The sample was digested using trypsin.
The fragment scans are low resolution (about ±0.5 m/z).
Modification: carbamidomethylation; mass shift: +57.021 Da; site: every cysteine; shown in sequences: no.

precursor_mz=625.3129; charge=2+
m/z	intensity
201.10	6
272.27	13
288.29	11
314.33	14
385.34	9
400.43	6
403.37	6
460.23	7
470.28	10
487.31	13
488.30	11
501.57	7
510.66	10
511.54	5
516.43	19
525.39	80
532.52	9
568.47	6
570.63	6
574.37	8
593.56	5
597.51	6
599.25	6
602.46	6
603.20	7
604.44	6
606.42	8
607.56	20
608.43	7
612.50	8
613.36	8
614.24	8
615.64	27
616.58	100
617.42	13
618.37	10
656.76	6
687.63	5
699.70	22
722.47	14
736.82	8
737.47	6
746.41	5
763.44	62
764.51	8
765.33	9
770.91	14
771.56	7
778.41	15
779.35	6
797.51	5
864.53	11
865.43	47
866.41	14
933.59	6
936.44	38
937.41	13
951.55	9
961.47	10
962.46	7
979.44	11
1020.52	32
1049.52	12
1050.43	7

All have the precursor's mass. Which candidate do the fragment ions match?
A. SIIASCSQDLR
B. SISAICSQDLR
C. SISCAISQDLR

A. Count the b and y ions that match: 12 for A, 8 for B and 7 for C.

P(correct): 99%
Assigned peaks:
b_2	201.10
y_2	288.29
b_3	314.33
b_4	385.34
y_3	403.37
y_9-18^2+	516.43
y_9^2+	525.39
b_6-18	614.24
prec-18^2+	616.58
y_5	618.37
y_6	778.41
y_6 isotope	779.35
y_7	865.43
y_7 isotope	866.41
y_8	936.44
y_8 isotope	937.41
b_9	962.46
y_9	1049.52
y_9 isotope	1050.43